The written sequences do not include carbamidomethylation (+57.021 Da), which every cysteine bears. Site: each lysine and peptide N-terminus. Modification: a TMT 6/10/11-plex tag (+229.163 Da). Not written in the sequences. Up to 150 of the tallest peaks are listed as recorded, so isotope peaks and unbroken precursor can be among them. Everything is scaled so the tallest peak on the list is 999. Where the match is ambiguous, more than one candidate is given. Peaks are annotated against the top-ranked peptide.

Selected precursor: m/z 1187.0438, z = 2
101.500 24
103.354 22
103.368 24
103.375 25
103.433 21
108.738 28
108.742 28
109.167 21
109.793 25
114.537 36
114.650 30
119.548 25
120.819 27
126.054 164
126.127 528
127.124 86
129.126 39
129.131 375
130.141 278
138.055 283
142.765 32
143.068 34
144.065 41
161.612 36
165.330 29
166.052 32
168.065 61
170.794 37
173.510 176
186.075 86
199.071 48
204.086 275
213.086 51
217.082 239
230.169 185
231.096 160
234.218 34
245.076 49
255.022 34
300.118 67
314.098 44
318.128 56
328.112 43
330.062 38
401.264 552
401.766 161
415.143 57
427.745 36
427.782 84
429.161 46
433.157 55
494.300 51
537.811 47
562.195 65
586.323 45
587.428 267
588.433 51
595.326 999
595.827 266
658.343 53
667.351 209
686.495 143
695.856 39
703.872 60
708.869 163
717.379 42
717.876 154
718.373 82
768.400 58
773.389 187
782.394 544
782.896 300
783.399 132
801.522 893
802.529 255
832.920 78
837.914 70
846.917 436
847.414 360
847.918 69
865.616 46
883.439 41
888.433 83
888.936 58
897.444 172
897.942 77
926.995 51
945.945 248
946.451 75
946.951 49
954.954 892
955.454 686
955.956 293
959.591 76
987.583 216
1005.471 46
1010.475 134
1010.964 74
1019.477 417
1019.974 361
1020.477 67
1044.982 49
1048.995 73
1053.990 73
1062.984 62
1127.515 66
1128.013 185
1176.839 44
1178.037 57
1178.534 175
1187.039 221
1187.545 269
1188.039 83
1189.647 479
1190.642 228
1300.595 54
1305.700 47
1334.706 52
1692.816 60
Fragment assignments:
- b1, 587.428
- b2, 686.495
- b3, 801.522
- b5, 987.583
- b7, 1189.647
- b9++, 667.351
- b10++, 717.876
- b11++, 782.394
- b12, 1692.816
- b12++, 846.917
- b13++, 897.444
- b14++, 954.954
- b15++, 1019.477
- b16++, 1062.984
- b17++, 1127.515
- y2-H2O, 231.096
- y3-H2O, 318.128
- y5-H2O, 562.195
- b9-H2O++, 658.343
- b10-H2O++, 708.869
- b11-H2O++, 773.389
- b12-H2O++, 837.914
- b13-H2O++, 888.433
- b14-H2O++, 945.945
- b15-H2O++, 1010.475
- b16-H2O++, 1053.990
- a5, 959.591
- precursor-H2O++, 1178.037
- precursor-NH3++, 1178.534
- precursor++, 1187.039
- int. ES-H2O, 199.071
- int. ES, 217.082
- int. DE, 245.076
- int. TDES, 433.157
- whole tag, 230.169
- reporter ion, 126.127
- reporter ion, 127.124
- reporter ion, 129.126
- reporter ion, 129.131
- reporter ion, 130.141
- b1 M+1, 588.433
- b10++ M+1, 718.373
- b11++ M+1, 782.896
- b11++ M+2, 783.399
- b3 M+1, 802.529
- b12++ M+1, 847.414
- b12++ M+2, 847.918
- b13-H2O++ M+1, 888.936
- b13++ M+1, 897.942
- b14-H2O++ M+1, 946.451
- b14-H2O++ M+2, 946.951
- b14++ M+1, 955.454
- b14++ M+2, 955.956
- b15++ M+1, 1019.974
- b15++ M+2, 1020.477
- precursor++ M+1, 1187.545
- precursor++ M+2, 1188.039
- b7 M+1, 1190.642
Best match: KVDGESDGSTEETDESET
Chance of being right: 99%
PTMs: only the fixed ones; Intensity explained: 70%; Protein match: Centriolar satellite-associated tubulin polyglutamylase complex regulator 1 (CSTPP1, Q9H6J7); Protein positions: 314-331; Species: Homo sapiens; Precursor neutral mass: 2372.073 Da

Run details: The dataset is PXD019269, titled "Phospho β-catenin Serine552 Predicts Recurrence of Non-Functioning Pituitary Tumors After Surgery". Taxonomy: Homo sapiens. Recorded for this sample: material: pituitary tumour tissue; clinical group: non-functioning pituitary tumour; extract: TiO2 phosphopeptide enrichment; tmt channels: non-invasive/non-recurrent (126), invasive (127, 129), recurrent (130); fraction: bRPLC fraction 12. Proteolytic enzyme: trypsin. Precursors were fragmented using HCD; instrument: LTQ Orbitrap.